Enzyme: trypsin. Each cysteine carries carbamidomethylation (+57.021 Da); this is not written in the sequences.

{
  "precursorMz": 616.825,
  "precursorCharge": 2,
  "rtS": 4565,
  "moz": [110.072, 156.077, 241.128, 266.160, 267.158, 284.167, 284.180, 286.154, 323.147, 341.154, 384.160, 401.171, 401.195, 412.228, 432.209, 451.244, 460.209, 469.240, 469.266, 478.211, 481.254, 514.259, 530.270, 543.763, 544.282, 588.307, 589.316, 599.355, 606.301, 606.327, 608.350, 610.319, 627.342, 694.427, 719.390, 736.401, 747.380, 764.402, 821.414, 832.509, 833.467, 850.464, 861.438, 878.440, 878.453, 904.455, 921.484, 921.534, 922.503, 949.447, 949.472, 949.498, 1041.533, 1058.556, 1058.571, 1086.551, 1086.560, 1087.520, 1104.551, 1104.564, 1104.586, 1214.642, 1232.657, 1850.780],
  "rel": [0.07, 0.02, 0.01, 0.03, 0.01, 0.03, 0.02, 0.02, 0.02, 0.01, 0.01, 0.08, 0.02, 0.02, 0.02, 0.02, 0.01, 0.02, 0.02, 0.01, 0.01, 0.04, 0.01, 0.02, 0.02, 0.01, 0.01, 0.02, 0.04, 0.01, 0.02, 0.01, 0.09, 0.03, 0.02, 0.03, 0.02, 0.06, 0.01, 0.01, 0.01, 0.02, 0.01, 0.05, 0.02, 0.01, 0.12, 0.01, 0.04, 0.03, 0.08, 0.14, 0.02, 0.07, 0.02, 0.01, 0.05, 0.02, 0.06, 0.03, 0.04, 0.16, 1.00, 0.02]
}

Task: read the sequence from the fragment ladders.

Precursor at m/z 616.825 and 2+, hence neutral mass 1231.635 Da.

Reading from the C-terminal end, the y series starts at water plus a proton (19.018):
y2 284.167: +265.149 = a gap consistent with H + K
y(n) 412.228: +128.061 = a gap consistent with Q, or A + G
y(n) 469.240: +57.012 = G
y(n) 606.301: +137.061 = H
y(n) 719.390: +113.089 = L/I
Delta (MH+ - last y): 513.25 = residues left unassigned

Series: b; read from: N-terminus; start: a proton (1.007):
b2 286.154: +285.147 = a gap consistent with E + R, or V + W
b3 401.171: +115.017 = D
b4 514.259: +113.088 = L/I
b5 627.342: +113.083 = L/I
b6 764.402: +137.060 = H
b7 821.414: +57.012 = G
b8 878.453: +57.039 = G
b9 949.472: +71.019 = A
Beyond the last b ion, up to the whole peptide (MH+, less water): 265.16 = a gap consistent with H + K

Putting the steps together: [285.147]DLLHGGA[265.149]. This is not a full sequence. I and L are not distinguished.

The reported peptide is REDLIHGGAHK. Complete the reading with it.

RE accounts for the 285.147 gap (calc. 285.144).
HK accounts for the 265.149 gap (calc. 265.154).
Peptide mass: 1231.642 Da (calculated).

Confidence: high, 99%
Fragment ions:
110.07,immonium H
266.16,y2-H2O
284.17,y2
286.15,b2
401.17,b3
412.23,y4
469.24,y5
514.26,b4
530.27,y10-NH3^2+
543.76,b10^2+
606.30,y6
610.32,b5-NH3
627.34,b5
719.39,y7
736.40,a6
747.38,b6-NH3
764.40,b6
821.41,b7
861.44,b8-NH3
878.45,b8
921.48,a9
949.47,b9
1058.56,y10-H2O
1086.55,b10